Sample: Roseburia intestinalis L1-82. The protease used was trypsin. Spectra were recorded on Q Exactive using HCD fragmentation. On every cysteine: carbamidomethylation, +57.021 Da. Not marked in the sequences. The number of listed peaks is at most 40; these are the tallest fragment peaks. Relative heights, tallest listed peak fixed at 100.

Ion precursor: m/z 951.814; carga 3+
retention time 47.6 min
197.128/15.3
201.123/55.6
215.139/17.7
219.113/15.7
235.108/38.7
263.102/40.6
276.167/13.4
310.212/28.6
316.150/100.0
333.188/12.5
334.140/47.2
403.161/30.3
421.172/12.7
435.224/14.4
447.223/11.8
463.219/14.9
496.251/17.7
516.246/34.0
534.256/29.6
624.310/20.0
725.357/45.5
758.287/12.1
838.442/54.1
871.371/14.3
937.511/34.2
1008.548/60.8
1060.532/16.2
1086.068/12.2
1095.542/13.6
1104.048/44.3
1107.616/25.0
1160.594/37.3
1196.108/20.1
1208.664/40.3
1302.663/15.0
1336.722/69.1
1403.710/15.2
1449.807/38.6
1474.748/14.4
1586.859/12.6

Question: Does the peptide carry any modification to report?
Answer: None.

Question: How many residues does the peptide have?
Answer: 26 residues.

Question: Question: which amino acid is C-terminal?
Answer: Arginine, written R.

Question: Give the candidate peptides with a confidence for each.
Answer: SIDFALSNMSNSHIQTVAVLTQYSAR (prob. 0.99)

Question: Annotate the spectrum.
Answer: 316.150: b3 | 1336.722: y12 | 1008.548: y9 | 201.123: b2 | 838.442: y7 | 334.140: int(DFA) | 725.357: y6 | 1104.048: y20^2 | 263.102: int(DF) | 1208.664: y11 | 235.108: int(DF-CO) | 1449.807: y13 | 1160.594: y21^2 | 937.511: y8 | 516.246: b5-H2O | 534.256: b5 | 1107.616: y10 | 1196.108: y22^2 | 624.310: y5 | 496.251: y4 | 215.139: int(LT) | 1060.532: y19^2 | 219.113: int(FA) | 197.128: int(LT-H2O) | 463.219: b4 | 435.224: a4 | 1095.542: y20-NH3^2 | 1586.859: y14 | 333.188: y3 | 447.223: int(IDFA)

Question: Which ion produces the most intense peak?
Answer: Peak at m/z 316.150, assigned b3: the first 3 residues (SID), charge 1+.

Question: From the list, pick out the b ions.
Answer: b2, b3, b4 and b5.

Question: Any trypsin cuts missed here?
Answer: Zero missed sites.